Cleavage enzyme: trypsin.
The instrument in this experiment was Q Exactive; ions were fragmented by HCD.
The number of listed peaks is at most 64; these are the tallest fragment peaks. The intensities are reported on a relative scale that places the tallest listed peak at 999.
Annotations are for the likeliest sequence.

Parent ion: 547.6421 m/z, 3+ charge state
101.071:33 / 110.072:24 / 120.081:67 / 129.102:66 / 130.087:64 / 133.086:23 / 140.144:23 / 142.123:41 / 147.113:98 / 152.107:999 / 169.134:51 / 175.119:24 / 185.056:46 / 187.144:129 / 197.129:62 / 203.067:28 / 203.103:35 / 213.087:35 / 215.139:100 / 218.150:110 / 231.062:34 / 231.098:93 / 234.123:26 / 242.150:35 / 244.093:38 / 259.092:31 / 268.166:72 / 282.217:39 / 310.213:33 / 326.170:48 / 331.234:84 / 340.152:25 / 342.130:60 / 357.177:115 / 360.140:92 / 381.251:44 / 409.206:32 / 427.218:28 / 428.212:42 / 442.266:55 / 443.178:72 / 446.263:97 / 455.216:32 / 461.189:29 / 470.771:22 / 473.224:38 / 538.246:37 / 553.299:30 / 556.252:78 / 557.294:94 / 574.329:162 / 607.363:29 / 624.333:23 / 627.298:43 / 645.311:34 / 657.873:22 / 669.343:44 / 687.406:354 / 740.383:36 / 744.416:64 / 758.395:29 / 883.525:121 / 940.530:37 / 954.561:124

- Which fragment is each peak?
  147.113	y1 +K
218.150	y2 +A
331.234	y3 +L
446.263	y4 +D
687.406	y6 +LQ
883.525	y7 +K[Crotonyl]
442.266	y7^2+
954.561	y8 +A
215.139	b2 +IT
473.224	b4 +EE
758.395	b7 +TLA
129.102	y1-18
130.087	y1-17
557.294	y5-17
197.129	b2-18
326.170	b3-18
455.216	b4-18
669.343	b6-18
740.383	b7-18
187.144	a2
203.103	internal TE-28
213.087	internal TE-18
231.098	internal TE
242.150	internal LQ
244.093	internal QD
259.092	internal EE
268.166	internal AK[Crotonyl]
282.217	internal K[Crotonyl]L-28
310.213	internal K[Crotonyl]L
342.130	internal TEE-18
357.177	internal LQD
360.140	internal TEE
381.251	internal LAK[Crotonyl]
428.212	internal QDLA
461.189	internal TEET
553.299	internal K[Crotonyl]LQD
101.071	immonium Q

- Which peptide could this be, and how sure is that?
  1. ITEETLAK[Crotonyl]LQDLAK (99%)

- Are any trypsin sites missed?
  It has none.

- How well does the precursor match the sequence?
  Against the calculated m/z of 547.6417, the error is +0.7 ppm.

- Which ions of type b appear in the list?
  b2, b4 and b7.